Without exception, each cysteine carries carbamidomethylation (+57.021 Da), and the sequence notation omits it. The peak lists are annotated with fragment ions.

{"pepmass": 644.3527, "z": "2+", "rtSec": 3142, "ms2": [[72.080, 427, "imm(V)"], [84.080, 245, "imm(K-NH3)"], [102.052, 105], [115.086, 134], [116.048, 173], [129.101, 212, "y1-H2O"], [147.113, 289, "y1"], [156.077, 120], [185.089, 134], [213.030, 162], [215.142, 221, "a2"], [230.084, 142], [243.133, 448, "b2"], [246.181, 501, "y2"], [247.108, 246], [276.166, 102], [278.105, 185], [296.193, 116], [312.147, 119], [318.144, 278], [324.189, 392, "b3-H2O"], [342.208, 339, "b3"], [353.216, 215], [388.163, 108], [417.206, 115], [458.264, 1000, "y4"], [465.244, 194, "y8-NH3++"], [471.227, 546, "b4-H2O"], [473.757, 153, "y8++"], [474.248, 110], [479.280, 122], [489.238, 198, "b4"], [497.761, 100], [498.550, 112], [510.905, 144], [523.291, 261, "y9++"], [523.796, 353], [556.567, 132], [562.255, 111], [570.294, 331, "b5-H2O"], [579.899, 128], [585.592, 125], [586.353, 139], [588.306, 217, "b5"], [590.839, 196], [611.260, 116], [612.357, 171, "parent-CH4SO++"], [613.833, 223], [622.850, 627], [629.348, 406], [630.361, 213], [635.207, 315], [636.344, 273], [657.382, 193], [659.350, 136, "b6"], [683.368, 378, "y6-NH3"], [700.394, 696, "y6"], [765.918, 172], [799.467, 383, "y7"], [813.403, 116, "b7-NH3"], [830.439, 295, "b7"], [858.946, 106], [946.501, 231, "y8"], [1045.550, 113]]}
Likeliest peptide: ELVM(ox)VAK(carb)PDVK
Assignment confidence: 75%

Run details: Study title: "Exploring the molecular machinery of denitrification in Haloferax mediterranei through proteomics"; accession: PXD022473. This sample is of Haloferax mediterranei ATCC 33500 origin. The protein sample was treated with trypsin for digestion. The method of fragmentation was CID.